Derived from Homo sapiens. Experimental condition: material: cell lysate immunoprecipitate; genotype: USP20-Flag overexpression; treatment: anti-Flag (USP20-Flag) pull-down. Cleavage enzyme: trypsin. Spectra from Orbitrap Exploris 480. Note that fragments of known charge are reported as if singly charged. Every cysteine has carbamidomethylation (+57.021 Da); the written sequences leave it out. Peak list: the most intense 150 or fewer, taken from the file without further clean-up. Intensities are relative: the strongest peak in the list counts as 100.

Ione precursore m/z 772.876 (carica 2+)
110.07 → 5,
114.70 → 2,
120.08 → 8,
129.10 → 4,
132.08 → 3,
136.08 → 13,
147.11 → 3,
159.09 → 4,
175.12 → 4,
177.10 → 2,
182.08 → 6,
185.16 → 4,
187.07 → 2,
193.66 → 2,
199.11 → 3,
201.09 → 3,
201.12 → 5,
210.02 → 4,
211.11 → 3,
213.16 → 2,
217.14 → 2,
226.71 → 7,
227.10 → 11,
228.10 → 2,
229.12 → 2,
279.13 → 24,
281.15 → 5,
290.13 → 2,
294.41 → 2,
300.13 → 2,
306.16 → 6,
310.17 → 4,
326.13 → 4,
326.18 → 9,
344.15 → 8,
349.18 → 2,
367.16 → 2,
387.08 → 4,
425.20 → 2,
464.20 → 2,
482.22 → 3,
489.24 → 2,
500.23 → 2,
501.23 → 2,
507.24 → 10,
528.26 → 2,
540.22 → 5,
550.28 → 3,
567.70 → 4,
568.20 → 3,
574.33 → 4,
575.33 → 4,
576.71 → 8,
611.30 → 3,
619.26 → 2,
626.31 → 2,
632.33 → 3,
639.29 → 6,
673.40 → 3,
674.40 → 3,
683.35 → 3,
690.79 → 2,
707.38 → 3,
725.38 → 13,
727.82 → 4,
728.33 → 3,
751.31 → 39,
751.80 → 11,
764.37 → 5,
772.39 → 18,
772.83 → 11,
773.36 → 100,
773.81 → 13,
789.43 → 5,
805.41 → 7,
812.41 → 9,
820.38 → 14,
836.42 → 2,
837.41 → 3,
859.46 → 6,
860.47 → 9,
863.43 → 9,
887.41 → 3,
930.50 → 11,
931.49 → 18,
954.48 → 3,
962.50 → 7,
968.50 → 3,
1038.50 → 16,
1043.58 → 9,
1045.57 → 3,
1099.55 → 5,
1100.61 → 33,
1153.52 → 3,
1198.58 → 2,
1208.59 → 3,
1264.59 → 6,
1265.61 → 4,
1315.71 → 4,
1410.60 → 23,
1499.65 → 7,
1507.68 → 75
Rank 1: GPTEQLVSPEPEVY, probability 80% or anything else, probability 20%
Precursor neutral mass: 1543.737 Da
Peaks accounted for: 182.08 is y1; 281.15 is y2; 507.24 is y4; 820.38 is y7; 626.31 is b6; 725.38 is b7; 812.41 is b8; 1038.50 is b10; 1264.59 is b12; 489.24 is y4-H2O; 367.16 is b4-H2O; 707.38 is b7-H2O; 764.37 is parent-NH3++; 136.08 is immonium Y